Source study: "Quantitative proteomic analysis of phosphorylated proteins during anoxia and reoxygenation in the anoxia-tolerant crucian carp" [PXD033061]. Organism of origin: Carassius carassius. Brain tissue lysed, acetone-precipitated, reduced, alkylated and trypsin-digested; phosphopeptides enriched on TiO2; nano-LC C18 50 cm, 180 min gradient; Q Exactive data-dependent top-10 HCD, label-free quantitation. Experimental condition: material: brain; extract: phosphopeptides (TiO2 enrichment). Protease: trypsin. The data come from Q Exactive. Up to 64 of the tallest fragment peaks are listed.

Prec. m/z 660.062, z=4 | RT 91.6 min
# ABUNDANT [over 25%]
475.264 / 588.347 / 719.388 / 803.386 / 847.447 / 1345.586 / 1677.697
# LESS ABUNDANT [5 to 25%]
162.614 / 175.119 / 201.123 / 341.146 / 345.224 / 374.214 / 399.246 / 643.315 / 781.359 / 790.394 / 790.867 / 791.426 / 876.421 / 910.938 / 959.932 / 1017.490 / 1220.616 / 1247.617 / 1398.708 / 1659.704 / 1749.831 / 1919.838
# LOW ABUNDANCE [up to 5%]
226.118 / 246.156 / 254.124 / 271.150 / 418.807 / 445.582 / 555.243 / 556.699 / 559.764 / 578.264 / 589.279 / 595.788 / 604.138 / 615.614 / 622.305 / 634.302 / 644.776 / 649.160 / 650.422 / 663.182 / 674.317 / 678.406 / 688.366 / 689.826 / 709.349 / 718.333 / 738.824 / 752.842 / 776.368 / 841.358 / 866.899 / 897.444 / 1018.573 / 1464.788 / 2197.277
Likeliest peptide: NRKPS[Phospho]LPGGEGDGMGSGLGAMITQAR
Confidence: very strong
Mods: phosphorylation on S5
Chemical formula: C104H178N35O39PS2
Theoretical neutral mass: 2636.2200 Da
Intensity explained: 65%
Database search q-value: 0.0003
Protein: Rho GTPase-activating protein 39 (arhgap39, A0A6P6RKM4)
Protein positions: 409-434
Stretches of unproven order: N1-R2, P4-L6, P7-D12, G15-G17, G19-A20
Peak assignments: 847.447 y8; 588.347 y5; 719.388 y6; 475.264 y4; 1677.697 b17; 1345.586 b13; 341.146 internal-PGGE; 1659.704 b17-H2O; 910.938 b20-H3PO4++; 1749.831 b19-H3PO4; 175.119 y1; 1247.617 b13-H3PO4; 399.246 b3; 959.932 b20++; 374.214 y3; 678.406 b6-H3PO4; 718.333 b15-H3PO4++; 246.156 y2; 271.150 b2; 644.776 b12++; 752.842 y16-NH3++; 689.826 b14-H3PO4++; 776.368 b6; 738.824 b14++; 578.264 b11-H2O++; 254.124 b2-NH3